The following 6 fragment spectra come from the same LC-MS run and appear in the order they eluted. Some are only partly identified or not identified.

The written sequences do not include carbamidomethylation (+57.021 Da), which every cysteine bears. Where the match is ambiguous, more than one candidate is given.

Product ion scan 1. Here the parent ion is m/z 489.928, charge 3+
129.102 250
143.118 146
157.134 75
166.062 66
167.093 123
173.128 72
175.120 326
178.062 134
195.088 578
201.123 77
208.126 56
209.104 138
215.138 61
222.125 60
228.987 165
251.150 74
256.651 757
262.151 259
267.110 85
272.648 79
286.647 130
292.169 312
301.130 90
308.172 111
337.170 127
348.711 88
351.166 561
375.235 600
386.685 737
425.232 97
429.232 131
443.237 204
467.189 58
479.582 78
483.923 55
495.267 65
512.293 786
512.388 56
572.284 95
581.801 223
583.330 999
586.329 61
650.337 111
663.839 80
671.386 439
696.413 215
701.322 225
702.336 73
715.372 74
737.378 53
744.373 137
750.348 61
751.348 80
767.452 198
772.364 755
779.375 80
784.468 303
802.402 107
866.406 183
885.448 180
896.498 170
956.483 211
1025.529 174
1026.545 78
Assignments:
175.120: y1 +R
262.151: y2 +S
375.235: y3 +L
512.293: y4 +H
256.651: y4(2+)
583.330: y5 +A
292.169: y5(2+)
696.413: y6 +L
348.711: y6(2+)
767.452: y7 +A
896.498: y8 +E
1025.529: y9 +E
581.801: y10(2+) +H
443.237: b3 +K(me)YH
222.125: b3(2+)
572.284: b4 +E
286.647: b4(2+)
701.322: b5 +E
351.166: b5(2+)
772.364: b6 +A
386.685: b6(2+)
885.448: b7 +L
956.483: b8 +A
495.267: y4-NH3
425.232: b3-H2O
744.373: a6
483.923: precursor-H2O(3+)
173.128: LS-CO internal
201.123: LS internal
209.104: AH internal
251.150: HL internal
267.110: HE internal
301.130: YH internal
467.189: HEEA internal
First choice: K(me)YHEEALAHLSR (confidence 90%)

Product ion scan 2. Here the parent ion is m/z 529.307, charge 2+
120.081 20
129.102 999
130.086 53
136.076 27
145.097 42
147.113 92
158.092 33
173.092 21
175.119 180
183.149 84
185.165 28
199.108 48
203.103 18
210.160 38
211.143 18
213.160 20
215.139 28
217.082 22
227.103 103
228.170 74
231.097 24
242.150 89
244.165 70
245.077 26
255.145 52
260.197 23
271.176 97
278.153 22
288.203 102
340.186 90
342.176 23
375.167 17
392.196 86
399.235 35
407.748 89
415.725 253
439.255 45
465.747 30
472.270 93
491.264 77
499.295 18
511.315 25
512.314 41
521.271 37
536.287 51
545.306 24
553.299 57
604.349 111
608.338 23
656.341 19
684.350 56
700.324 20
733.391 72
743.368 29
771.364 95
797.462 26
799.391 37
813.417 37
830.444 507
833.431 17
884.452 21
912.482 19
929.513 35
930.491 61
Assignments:
147.113: y1 +K
278.153: y2 +M
392.196: y3 +N
491.264: y4 +V
604.349: y5 +I
733.391: y6 +E
830.444: y7 +P
415.725: y7(2+)
929.513: y8 +V
228.170: b2 +KV
129.102: y1-H2O
130.086: y1-NH3
375.167: y3-NH3
813.417: y7-NH3
912.482: y8-NH3
210.160: b2-H2O
211.143: b2-NH3
340.186: PEI internal
439.255: VPEI internal
553.299: PEIVN internal
First choice: KVPEIVNMK (confidence 99%)

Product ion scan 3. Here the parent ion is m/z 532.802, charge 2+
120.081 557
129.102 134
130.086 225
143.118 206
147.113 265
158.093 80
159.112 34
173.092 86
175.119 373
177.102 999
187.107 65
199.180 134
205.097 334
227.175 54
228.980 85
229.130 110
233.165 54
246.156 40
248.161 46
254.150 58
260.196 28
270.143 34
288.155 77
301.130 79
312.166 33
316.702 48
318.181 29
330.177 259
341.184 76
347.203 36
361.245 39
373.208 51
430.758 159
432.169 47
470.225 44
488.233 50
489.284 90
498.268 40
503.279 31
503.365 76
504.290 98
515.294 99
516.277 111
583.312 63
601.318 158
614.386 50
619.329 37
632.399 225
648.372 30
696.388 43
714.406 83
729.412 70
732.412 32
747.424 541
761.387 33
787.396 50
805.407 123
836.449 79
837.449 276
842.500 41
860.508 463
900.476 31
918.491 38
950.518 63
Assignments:
147.113: y1 +K
260.196: y2 +I
361.245: y3 +T
632.399: y5 +EK(me)
316.702: y5(2+)
747.424: y6 +D
860.508: y7 +L
430.758: y7(2+)
504.290: y8(2+) +F
205.097: b2 +GF
318.181: b3 +L
805.407: b7
918.491: b8 +I
129.102: y1-H2O
130.086: y1-NH3
614.386: y5-H2O
729.412: y6-H2O
842.500: y7-H2O
787.396: b7-H2O
900.476: b8-H2O
177.102: a2
373.208: EK(me)T internal
488.233: DEK(me)T internal
120.081: imm. F
First choice: GFLDEK(me)TIK (confidence 65%) or GFLDE(me)KTIK (confidence 20%)
The site of the modification is ambiguous.

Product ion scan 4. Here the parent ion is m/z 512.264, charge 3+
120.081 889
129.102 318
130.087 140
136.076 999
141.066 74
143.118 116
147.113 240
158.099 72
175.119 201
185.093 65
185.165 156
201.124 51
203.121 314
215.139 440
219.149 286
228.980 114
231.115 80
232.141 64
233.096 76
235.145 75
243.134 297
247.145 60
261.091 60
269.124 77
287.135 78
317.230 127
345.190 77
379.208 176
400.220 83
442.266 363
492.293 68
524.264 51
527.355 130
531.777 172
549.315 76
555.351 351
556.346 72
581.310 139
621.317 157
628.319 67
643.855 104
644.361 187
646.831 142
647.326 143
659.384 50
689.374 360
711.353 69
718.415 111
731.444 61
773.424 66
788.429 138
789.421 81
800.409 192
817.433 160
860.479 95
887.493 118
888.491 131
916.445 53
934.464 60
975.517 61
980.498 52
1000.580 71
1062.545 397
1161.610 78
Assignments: nothing assigned
First choice: no confident match

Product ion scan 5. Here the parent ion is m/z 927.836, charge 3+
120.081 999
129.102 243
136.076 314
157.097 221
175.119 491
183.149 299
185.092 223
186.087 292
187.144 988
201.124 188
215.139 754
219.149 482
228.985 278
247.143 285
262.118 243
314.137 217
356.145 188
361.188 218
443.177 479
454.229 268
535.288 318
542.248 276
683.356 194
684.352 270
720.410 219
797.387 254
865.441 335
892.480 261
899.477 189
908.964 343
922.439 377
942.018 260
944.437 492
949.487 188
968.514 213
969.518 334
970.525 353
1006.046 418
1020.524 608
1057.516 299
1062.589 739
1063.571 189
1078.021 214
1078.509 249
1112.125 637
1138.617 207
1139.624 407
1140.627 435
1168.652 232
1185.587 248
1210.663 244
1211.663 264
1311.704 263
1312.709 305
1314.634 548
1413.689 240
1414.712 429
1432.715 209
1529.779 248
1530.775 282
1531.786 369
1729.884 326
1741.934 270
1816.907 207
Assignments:
720.410: y12(2+)
892.480: y16(2+)
942.018: y17(2+) +V
1006.046: y18(2+) +Q
1062.589: y19(2+) +I
1112.125: y20(2+) +V
1168.652: y21(2+) +I
899.477: b8
129.102: y1-H2O
1210.663: y22-NH3(2+)
542.248: b5-NH3
1138.617: b11-H2O
First choice: QDTTIVIQVTGGEPT(fo)LREDIVEVIK (confidence 25%) or QDTTIVIQVTGGEPTLREDIVEVIK(fo) (confidence 10%)
The site of the modification is ambiguous.

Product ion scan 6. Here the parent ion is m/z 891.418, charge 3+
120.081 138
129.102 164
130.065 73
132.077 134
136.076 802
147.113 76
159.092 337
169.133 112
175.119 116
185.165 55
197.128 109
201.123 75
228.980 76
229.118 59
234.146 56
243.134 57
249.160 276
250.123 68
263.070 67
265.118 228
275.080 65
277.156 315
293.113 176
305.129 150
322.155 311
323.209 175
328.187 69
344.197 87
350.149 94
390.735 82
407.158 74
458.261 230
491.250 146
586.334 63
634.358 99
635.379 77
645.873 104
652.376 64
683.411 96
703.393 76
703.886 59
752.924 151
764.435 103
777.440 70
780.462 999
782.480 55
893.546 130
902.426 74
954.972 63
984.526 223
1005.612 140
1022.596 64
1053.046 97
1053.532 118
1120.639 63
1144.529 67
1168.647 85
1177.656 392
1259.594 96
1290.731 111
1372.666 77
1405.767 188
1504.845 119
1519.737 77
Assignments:
147.113: y1 +K
234.146: y2 +S
902.426: y7
1259.594: y10 +DNK
1372.666: y11 +L
1519.737: y12 +F
954.972: y15(2+) +FLE
1053.046: y17(2+) +PV
293.113: b2 +YE
407.158: b3 +N
129.102: y1-H2O
159.092: y3-H2O(2+)
265.118: a2
344.197: PVF internal
120.081: imm. F
136.076: imm. Y
First choice: YENCPVFLEFLDNKYQEFTSK isolated at M+1 (confidence 99%)

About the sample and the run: The sample was digested using trypsin. Fragmentation: HCD; instrument: Orbitrap Exploris 480.